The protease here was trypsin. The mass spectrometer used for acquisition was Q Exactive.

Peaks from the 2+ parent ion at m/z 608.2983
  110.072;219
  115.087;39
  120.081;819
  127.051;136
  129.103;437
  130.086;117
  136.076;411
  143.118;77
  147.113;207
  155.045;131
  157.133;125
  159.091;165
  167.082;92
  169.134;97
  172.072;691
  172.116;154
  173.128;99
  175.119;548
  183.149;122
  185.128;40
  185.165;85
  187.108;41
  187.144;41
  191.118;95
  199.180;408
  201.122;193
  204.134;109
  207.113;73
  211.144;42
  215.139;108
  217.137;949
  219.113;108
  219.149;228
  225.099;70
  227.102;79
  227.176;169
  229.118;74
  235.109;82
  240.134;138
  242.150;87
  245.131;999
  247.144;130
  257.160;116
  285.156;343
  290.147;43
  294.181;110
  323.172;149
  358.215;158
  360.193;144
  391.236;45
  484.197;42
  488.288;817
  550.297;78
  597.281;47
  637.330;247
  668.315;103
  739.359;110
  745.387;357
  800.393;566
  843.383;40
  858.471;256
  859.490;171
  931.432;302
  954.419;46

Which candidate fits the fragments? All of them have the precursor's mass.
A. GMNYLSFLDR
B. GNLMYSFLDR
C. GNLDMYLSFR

GNLMYSFLDR (B). Ion matches (b and y): 4 for A, 8 for B and 4 for C.

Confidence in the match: 0.90
Annotation: y1 175.119; y2 290.147; y4 550.297; y5 637.330; y6 800.393; y7 931.432; b2 172.072; b3 285.156; b2-NH3 155.045; a3 257.160; Imm-F 120.081; Imm-Y 136.076
Probable second peptide in the scan: MLLIGAEPPFK, 2+, precursor 608.34. Ions: y1 147.113; b2 245.131; y2 294.181; b3 358.215; y3 391.236; y4 488.288; y7 745.387; y8 858.471